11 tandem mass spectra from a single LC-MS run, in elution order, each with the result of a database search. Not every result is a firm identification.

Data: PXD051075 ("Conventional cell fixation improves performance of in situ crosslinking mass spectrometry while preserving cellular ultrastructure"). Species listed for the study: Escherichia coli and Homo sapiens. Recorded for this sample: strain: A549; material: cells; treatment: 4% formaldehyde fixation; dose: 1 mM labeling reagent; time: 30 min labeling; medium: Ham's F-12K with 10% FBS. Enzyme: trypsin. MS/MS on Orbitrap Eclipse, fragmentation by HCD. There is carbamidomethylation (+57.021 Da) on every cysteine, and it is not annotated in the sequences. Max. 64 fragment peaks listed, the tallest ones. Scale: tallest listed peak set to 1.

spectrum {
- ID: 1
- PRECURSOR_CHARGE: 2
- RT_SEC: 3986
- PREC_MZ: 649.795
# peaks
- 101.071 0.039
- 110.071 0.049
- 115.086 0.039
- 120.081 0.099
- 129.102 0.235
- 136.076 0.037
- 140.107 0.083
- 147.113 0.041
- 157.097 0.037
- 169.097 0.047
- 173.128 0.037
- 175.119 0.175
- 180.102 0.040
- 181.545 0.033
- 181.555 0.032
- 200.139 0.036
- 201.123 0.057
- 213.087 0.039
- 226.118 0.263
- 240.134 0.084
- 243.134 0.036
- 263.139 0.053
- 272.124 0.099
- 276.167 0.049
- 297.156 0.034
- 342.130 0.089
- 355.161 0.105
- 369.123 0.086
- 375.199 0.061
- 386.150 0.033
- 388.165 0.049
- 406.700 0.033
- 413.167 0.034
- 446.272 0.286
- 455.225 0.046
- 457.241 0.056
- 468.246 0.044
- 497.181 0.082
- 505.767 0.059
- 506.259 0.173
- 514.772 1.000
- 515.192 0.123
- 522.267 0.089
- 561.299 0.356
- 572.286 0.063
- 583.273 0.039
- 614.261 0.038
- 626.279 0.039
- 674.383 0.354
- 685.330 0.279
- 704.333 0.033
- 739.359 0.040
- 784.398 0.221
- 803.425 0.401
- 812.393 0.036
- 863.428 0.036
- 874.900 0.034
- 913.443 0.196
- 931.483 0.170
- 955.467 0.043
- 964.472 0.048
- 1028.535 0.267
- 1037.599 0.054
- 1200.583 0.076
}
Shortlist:
1) CN[Ammonia-loss]KEVYFAER, probability 75%
2) other, probability 25%
Peaks accounted for:
imm(F) 120.08
imm(Y) 136.08
y1 175.12
internal N[Ammonia-loss]KE 355.16
b3-NH3 369.12
y3 375.20
b3 386.15
b4-H2O 497.18
b4 515.19
y4 522.27
b5 614.26
y5 685.33
y6 784.40
y7 913.44

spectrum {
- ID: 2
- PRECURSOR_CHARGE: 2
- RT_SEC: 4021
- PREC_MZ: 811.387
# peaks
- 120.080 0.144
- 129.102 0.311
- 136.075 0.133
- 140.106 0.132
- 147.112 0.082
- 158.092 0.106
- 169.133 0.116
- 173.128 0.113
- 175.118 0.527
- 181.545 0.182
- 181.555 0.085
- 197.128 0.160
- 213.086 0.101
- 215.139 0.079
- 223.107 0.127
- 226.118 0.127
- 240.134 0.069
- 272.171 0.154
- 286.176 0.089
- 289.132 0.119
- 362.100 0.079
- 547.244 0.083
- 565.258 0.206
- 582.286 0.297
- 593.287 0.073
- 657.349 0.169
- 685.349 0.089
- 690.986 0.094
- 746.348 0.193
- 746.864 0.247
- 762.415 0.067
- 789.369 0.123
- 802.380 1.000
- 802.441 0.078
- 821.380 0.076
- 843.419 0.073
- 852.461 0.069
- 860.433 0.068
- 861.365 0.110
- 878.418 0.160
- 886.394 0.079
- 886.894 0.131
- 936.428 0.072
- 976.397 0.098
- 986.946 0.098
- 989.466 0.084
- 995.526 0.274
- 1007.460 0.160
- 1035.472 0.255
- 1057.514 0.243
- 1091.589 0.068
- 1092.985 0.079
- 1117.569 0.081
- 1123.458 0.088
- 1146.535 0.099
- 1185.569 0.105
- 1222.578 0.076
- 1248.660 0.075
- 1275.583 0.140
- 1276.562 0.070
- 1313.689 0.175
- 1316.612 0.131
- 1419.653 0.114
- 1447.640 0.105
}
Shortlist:
1) ETVEREK[Propionyl]EQMMR, probability 90%
Peaks accounted for:
y1-NH3 158.09
y1 175.12
b2-H2O 213.09
y2-NH3 289.13
y4-H2O 547.24
y4 565.26
y8(2+) 582.29
b9(2+) 593.29
y11(2+) 746.86
precursor-H2O(2+) 802.38
y6 878.42
y7 1007.46
b8 1057.51
y8-NH3 1146.54
b9 1185.57
y9-NH3 1275.58
b10 1316.61
a11 1419.65
b11 1447.64

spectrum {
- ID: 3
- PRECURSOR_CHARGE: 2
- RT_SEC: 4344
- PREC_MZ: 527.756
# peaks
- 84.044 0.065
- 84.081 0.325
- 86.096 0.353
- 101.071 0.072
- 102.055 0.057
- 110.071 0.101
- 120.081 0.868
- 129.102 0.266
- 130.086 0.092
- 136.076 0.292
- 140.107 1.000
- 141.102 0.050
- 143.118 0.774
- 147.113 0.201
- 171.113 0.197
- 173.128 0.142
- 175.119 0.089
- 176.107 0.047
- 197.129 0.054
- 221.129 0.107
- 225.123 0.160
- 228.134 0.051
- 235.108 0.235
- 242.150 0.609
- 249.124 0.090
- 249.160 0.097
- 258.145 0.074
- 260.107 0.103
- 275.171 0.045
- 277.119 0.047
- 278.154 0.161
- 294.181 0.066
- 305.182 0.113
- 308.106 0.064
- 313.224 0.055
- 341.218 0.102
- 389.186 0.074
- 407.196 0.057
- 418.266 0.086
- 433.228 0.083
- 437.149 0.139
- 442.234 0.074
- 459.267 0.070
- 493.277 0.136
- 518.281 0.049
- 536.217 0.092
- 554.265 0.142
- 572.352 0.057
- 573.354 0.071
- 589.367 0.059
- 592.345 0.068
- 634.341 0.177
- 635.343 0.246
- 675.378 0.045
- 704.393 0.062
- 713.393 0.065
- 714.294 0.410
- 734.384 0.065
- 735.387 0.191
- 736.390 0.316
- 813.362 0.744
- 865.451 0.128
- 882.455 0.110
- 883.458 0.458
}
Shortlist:
1) GK[Propionyl]VCFEMK, probability 90%
Peaks accounted for:
imm(E-H2O) 84.04
imm(K-NH3) 84.08
imm(E) 102.06
imm(F) 120.08
y1-H2O 129.10
y1-NH3 130.09
y1 147.11
b2-NH3 225.12
b2 242.15
y2 278.15
a3 313.22
b3 341.22
b6(2+) 389.19
y3 407.20
internal CFE 437.15
internal VCFE 536.22
y4 554.27
y5 714.29
y6 813.36

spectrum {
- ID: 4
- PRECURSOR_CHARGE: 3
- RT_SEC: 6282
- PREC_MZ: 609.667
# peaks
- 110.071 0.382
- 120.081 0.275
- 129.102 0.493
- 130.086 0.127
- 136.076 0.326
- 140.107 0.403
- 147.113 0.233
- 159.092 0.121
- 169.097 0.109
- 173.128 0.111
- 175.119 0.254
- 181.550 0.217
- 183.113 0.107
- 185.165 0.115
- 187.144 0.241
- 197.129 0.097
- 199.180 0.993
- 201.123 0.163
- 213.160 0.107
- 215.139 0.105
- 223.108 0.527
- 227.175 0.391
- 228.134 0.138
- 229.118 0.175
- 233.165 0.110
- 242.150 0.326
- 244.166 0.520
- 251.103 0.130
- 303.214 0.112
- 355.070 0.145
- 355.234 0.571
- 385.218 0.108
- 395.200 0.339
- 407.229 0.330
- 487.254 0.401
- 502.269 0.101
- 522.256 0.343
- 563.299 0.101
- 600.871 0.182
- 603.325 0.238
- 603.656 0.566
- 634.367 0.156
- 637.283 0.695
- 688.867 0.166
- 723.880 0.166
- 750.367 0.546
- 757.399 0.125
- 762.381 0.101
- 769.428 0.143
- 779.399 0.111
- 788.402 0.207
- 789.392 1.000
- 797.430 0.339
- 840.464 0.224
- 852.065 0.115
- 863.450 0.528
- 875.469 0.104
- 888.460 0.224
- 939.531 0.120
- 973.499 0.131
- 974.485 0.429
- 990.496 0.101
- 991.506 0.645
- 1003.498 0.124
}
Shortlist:
1) APALMTK[Propionyl]AVVPEMEKR, probability 70%
2) other, probability 30%
Peaks accounted for:
b2 169.10
y1 175.12
y2 303.21
b7(2+) 385.22
y6(2+) 395.20
y4 563.30
b7 769.43
y6 789.39
b8 840.46
y7 888.46
b9 939.53

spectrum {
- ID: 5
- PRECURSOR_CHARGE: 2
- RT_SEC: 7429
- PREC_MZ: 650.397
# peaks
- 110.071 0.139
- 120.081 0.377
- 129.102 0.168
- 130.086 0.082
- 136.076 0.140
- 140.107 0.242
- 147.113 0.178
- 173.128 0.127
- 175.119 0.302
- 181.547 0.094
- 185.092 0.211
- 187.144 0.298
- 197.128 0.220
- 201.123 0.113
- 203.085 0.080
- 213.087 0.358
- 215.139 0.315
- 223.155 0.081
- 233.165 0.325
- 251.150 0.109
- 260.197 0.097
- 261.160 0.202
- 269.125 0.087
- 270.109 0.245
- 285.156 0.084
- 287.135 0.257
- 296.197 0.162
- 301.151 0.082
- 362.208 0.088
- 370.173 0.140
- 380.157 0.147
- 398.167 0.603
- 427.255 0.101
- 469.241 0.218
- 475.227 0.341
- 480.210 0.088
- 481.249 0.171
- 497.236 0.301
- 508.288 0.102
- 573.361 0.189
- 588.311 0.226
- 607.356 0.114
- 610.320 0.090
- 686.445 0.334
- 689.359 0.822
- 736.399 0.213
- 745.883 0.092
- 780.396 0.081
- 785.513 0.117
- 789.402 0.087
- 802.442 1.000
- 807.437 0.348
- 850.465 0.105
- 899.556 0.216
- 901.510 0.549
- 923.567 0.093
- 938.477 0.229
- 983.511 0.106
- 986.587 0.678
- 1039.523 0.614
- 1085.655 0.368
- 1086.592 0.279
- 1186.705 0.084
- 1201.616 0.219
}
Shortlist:
1) LTVSNVLK[Propionyl]EIK, probability 90%
Peaks accounted for:
y1-H2O 129.10
y1-NH3 130.09
y1 147.11
a2 187.14
b2-H2O 197.13
b2 215.14
y2 260.20
b3-H2O 296.20
internal VSN 301.15
internal LK[Propionyl]E 427.26
y4 573.36
y5 686.45
y6 785.51
y7 899.56
y8 986.59
y9 1085.66
y10 1186.71

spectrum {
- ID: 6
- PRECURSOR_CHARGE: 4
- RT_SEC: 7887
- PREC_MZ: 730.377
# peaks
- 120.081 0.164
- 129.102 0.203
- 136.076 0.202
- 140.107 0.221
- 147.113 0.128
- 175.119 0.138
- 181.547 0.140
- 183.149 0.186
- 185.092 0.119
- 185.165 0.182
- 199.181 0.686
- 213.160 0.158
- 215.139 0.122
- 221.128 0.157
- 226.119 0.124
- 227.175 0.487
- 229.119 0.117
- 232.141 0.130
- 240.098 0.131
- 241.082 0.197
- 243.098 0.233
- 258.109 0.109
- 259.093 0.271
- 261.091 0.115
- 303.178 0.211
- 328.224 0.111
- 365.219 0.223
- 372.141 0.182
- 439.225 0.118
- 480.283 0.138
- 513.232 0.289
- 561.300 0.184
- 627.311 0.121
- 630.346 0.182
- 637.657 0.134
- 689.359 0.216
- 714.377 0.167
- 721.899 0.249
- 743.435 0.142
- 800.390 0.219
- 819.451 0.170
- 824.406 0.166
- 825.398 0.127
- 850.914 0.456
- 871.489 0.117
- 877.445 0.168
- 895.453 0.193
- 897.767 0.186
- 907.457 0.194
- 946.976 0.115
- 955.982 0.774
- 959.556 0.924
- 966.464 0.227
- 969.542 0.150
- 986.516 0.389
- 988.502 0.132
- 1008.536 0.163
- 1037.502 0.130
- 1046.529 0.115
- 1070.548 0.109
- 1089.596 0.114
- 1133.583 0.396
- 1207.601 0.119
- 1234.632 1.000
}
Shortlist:
1) SPEAQPK[Propionyl]TLPLTGSTFHDQIAMLSHR, probability 30%
2) other, probability 70%
Peaks accounted for:
imm(F) 120.08
y1 175.12
b2 185.09
b8-H2O(2+) 439.23
b5 513.23
y17(3+) 637.66
y6 714.38
y14(2+) 800.39
y15(2+) 850.91
b8-H2O 877.45
b8 895.45
y16(2+) 907.46
y17-H2O(2+) 946.98
y17(2+) 955.98
b9 1008.54
b19(2+) 1046.53
y9 1070.55
y10 1207.60

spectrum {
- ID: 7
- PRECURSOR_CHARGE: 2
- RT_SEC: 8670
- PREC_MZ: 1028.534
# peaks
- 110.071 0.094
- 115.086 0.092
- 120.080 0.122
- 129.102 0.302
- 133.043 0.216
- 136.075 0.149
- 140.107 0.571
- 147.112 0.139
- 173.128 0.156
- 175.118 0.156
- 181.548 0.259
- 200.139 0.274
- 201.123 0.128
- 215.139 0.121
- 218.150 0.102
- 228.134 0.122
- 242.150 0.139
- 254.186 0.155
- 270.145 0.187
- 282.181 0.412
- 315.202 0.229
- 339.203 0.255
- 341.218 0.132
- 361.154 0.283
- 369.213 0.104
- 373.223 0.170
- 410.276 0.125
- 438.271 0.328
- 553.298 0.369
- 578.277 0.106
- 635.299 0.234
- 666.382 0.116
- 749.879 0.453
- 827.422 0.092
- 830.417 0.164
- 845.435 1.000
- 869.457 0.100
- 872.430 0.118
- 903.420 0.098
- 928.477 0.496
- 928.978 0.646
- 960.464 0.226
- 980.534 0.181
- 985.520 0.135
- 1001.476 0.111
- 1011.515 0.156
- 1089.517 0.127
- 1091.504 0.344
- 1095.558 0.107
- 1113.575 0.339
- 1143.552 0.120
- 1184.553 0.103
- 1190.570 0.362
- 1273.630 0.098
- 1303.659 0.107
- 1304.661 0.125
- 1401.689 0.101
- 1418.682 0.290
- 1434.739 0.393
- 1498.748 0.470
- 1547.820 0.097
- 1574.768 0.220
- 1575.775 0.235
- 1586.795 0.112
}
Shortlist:
1) ISPK[Propionyl]GVDIVMDPLGGSDTAK, probability 90%
Peaks accounted for:
y1-H2O 129.10
y1 147.11
a2 173.13
y2-H2O 200.14
b2 201.12
y2 218.15
internal LGG 228.13
internal PK[Propionyl]G 339.20
internal K[Propionyl]GV 341.22
internal SPK[Propionyl] 369.21
internal PK[Propionyl]GV 438.27
internal PK[Propionyl]GVD 553.30
y6 578.28
y7 635.30
internal PK[Propionyl]GVDI 666.38
y9-H2O 827.42
y9 845.44
y18(2+) 928.48
y18(2+)+i 928.98
y10 960.46
y11 1091.50
y12 1190.57
y13 1303.66
y13+i 1304.66
y14 1418.68
y16 1574.77
y16+i 1575.78

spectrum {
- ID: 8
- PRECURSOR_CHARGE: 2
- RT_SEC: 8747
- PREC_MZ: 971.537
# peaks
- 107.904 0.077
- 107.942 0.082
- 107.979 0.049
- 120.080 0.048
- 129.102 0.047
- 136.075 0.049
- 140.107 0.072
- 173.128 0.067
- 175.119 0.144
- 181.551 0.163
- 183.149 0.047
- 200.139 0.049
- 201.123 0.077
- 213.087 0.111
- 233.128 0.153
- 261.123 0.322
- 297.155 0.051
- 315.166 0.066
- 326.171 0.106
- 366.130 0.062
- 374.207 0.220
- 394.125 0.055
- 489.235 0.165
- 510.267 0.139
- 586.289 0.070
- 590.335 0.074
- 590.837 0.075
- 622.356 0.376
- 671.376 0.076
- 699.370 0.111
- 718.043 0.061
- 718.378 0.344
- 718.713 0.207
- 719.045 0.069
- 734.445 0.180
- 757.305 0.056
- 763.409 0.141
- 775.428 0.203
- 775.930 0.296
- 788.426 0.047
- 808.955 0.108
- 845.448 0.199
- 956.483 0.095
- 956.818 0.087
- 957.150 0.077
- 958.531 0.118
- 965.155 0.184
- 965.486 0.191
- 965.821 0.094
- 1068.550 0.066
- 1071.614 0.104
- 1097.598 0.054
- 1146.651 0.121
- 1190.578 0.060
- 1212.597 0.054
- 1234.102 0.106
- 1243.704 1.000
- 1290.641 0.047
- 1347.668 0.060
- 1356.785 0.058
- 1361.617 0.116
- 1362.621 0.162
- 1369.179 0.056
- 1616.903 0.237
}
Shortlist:
1) DPIPYLPPLEK[Propionyl]LPHEK, probability 35%
2) other, probability 65%
Peaks accounted for:
y1-H2O 129.10
imm(Y) 136.08
b2 213.09
b3 326.17
internal IPY 374.21
y4 510.27
b5 586.29
y10(2+) 622.36
a6 671.38
b6 699.37
internal PPLEK[Propionyl]L 734.45
y13(2+) 808.96
y9 1146.65
y10 1243.70
y11 1356.79
y13 1616.90

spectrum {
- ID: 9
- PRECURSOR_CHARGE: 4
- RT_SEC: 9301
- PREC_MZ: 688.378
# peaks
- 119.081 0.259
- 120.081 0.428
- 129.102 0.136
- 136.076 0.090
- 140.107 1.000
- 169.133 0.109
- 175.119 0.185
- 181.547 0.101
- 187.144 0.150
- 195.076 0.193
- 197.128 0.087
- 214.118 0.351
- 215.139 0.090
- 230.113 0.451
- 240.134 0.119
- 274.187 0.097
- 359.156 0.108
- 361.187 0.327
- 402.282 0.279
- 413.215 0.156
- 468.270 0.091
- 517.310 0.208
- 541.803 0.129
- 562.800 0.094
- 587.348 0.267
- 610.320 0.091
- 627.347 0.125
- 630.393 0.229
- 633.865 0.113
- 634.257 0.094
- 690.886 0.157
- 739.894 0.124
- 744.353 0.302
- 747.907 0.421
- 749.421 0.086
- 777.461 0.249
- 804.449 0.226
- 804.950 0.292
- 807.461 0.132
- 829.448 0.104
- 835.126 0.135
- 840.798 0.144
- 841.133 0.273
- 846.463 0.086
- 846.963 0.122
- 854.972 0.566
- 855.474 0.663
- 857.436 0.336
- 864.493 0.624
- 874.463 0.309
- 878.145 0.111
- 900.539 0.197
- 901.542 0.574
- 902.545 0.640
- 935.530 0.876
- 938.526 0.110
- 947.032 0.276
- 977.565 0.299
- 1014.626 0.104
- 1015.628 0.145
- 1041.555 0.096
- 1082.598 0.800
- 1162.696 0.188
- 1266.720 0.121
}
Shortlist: no peptide assigned

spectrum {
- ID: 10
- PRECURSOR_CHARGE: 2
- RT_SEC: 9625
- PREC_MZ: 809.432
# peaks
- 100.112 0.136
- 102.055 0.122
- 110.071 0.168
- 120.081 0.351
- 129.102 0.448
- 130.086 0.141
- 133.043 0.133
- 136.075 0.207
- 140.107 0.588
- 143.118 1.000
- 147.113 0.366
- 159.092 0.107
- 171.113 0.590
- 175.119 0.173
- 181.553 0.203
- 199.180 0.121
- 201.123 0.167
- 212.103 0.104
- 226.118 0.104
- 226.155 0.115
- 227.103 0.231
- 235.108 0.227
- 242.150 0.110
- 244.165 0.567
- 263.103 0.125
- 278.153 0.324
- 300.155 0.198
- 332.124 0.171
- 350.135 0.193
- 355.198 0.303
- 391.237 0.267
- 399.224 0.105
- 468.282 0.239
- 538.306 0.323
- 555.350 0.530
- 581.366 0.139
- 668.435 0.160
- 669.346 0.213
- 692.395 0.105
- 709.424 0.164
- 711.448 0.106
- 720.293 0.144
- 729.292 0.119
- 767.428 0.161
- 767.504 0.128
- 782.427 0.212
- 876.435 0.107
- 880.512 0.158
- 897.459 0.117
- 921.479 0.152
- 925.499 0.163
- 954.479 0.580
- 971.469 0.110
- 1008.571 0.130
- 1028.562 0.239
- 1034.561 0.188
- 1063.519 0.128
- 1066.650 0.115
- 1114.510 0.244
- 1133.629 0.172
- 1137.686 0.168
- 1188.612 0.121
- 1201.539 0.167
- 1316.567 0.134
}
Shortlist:
1) DFSMADK[Propionyl]VLPTIPK, probability 90%
Peaks accounted for:
imm(F) 120.08
y1-H2O 129.10
y1-NH3 130.09
y1 147.11
y2-H2O 226.16
a2 235.11
y2 244.17
b2 263.10
b3-H2O 332.12
b3 350.14
internal DK[Propionyl]V 399.22
y5 555.35
y6 668.44
y7 767.50
b9 1063.52
y9 1066.65
y10 1137.69

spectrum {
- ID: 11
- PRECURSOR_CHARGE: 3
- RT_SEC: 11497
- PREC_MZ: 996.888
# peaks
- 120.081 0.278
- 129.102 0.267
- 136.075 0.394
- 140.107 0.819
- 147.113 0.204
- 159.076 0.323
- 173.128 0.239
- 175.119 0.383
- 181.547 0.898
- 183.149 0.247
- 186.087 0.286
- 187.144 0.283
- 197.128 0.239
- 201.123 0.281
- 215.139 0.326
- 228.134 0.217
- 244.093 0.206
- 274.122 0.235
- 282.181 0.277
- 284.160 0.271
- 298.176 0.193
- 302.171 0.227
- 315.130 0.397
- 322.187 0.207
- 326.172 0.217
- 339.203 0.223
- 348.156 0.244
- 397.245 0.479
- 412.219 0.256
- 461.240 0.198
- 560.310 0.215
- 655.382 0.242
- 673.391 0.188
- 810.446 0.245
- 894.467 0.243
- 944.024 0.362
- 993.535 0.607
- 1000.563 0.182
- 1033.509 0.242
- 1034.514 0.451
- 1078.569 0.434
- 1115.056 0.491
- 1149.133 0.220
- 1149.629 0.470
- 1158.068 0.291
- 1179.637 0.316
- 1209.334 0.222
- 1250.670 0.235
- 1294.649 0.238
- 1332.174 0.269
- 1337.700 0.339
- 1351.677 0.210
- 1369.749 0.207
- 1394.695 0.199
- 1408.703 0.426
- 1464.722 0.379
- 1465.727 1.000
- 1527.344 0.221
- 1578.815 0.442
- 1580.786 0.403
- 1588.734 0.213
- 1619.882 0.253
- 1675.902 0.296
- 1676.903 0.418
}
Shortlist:
1) VLTYTIPISNPLGPK[Propionyl]SASVVETQTLFR at M+1, probability 40%
2) other, probability 60%
Peaks accounted for:
imm(F) 120.08
imm(Y) 136.08
y1 175.12
internal PIS 298.18
y2 322.19
internal GPK[Propionyl] 339.20
internal PISN 412.22
b5-H2O 560.31
b6-H2O 673.39
y7 894.47
y8 993.54
y21(2+) 1149.13
y21(2+)+i 1149.63
y10 1179.64
y11 1250.67
y12 1337.70
y15 1675.90
y15+i 1676.90